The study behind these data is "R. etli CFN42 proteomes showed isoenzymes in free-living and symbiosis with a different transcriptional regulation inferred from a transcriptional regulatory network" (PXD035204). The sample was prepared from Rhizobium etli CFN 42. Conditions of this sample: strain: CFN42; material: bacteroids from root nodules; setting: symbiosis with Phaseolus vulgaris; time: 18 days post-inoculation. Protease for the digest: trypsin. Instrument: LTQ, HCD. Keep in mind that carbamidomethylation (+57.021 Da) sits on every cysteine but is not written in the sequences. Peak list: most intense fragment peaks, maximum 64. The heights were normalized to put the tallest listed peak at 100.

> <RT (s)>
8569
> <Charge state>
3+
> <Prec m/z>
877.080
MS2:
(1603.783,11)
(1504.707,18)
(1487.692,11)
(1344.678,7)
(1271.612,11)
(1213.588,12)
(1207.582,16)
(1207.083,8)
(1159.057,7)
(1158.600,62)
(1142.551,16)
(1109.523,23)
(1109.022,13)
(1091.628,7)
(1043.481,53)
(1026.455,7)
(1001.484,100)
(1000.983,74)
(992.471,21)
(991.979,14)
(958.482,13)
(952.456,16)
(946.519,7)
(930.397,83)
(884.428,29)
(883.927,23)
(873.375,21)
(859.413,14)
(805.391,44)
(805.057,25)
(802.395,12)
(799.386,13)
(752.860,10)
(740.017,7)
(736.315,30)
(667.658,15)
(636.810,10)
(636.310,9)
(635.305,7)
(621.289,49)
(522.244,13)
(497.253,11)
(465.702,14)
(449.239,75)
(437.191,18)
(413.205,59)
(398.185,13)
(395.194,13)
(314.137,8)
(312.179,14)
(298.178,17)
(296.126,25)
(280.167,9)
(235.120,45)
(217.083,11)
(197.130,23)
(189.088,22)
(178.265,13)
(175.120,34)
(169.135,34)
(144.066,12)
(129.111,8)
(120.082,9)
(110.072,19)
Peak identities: 175.120: y1 +R; 312.179: y2 +H; 449.239: y3 +H; 621.289: y5 +GD; 736.315: y6 +D; 873.375: y7 +H; 437.191: y7++; 930.397: y8 +G; 465.702: y8++; 1043.481: y9 +L; 522.244: y9++; 1142.551: y10 +V; 1213.588: y11 +A; 1504.707: y14 +GSF; 752.860: y14++; 1603.783: y15 +V; 802.395: y15++; 883.927: y16++ +Y; 952.456: y17++ +H; 1000.983: y18++ +P; 1109.022: y20++ +TD; 1207.083: y22++ +PV; 805.057: y22+++; 217.083: b2 +DT; 314.137: b3 +P; 413.205: b4 +V; 1026.455: b9; 1487.692: b14; 991.979: y18-H2O++; 992.471: y18-NH3++; 296.126: b3-H2O; 395.194: b4-H2O; 189.088: a2; 169.135: internal PV-CO; 197.130: internal PV; 235.120: internal PH; 280.167: internal TPV-H2O; 298.178: internal TPV; 398.185: internal PHY; 497.253: internal PHYV; 110.072: imm H; 120.082: imm F; 805.391: y22+++ iso1; 884.428: y16++ iso1; 1001.484: y18++ iso1; 1109.523: y20++ iso1; 1207.582: y22++ iso1
Assignment: DTPVTDPHYVGSFAVLGHDGDHHR
ID confidence: 0.99
Matched intensity: 85% | Backbone bonds with an ion: 18 of 23 | From protein: Monophenol monooxygenase protein (RHE_PD00076, Q8KIL0) | Residues: 530-553 | Taxon: Rhizobium etli | Precursor neutral mass: 2628.218 Da